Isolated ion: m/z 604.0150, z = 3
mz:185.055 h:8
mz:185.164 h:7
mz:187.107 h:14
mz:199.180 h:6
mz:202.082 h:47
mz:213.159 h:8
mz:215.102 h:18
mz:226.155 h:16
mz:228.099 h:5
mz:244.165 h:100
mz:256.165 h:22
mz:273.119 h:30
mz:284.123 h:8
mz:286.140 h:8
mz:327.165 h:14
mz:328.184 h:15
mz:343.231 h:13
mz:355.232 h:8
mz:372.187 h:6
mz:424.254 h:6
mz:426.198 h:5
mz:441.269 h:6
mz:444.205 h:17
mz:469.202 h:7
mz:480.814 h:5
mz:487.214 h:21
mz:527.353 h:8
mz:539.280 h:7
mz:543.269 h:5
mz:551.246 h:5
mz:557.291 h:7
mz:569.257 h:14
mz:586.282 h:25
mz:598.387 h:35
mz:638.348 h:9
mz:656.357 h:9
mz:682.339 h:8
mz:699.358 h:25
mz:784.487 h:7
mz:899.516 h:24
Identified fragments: 244.165 [y2]; 343.231 [y3]; 527.353 [y5]; 598.387 [y6]; 784.487 [y8]; 899.516 [y9]; 202.082 [b2]; 273.119 [b3]; 372.187 [b4]; 487.214 [b5]; 586.282 [b6]; 699.358 [b7]; 226.155 [y2-H2O]; 185.055 [b2-NH3]; 469.202 [b5-H2O]; 569.257 [b6-NH3]; 682.339 [b7-NH3]; 185.164 [internal VI-CO]; 187.107 [internal SV]; 213.159 [internal VI]; 215.102 [internal VD]; 256.165 [internal AAL]; 286.140 [internal AVD]; 328.184 [internal DVI]; 355.232 [internal VAAL]; 441.269 [internal DVII]
Match: SNAVDVIIVDSVAALVPK
Conf.: 0.99
Formula: C81H140N20O26 | Explained intensity: 82% | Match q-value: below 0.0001 | Protein match: Protein RecA (recA, P08280) | Residues: 134-151 | Neutral mass: 1809.023 Da | Order taken from the database: S1-N2, I8-V9, S11-V12, A14-L15, P17-K18

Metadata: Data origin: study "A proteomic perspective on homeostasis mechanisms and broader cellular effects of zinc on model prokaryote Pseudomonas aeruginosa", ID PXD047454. Organism of origin: Pseudomonas aeruginosa PAO1. Proteomic study of how zinc availability affects Pseudomonas aeruginosa, comparing cultures grown in M9 minimal medium with or without 14.2 µM added Zn2+. Strain MPAO1 and a cntM knockout unable to make the zinc-complexing metabolite pseudopaline were used, with biological triplicates analysed by both DDA and DIA. Recorded for this sample: material: cells; medium: M9 minimal medium; time: 16 h (mid-log phase). The protease here was trypsin. Run on Q Exactive.